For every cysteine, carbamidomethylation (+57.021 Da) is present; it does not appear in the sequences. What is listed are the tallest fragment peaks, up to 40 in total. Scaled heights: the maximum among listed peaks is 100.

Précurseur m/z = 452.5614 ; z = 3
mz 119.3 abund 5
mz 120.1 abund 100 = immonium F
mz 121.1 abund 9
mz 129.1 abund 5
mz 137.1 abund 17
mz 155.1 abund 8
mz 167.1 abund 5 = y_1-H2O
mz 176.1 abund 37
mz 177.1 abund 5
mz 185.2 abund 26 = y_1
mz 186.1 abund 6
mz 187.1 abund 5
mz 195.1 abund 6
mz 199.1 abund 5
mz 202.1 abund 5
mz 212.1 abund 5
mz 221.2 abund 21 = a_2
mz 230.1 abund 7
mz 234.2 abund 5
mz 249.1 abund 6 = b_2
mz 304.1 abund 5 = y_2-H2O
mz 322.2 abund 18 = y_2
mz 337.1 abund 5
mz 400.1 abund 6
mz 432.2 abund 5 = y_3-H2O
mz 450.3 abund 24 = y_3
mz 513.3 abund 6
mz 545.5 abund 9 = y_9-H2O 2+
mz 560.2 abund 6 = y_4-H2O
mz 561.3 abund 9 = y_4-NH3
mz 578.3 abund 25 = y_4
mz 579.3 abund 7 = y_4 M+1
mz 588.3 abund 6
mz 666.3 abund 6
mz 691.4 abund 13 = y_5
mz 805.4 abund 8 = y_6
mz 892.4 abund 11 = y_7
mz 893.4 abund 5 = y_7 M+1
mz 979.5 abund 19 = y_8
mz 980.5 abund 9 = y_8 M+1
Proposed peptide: FTQSSNLQQHR(+10.01) (99%)
Modified residues: a heavy SILAC label on R11 | Elemental formula: C50[13C]6H88N16[15N]4O19 | Precursor error: +0.5 ppm | Explained intensity: 67%

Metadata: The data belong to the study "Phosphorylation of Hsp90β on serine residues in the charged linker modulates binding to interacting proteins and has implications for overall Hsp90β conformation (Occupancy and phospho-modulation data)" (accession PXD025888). This sample is of Homo sapiens origin. Instrument | Orbitrap Fusion. Low-resolution MS/MS; allow 0.5 m/z on fragment masses.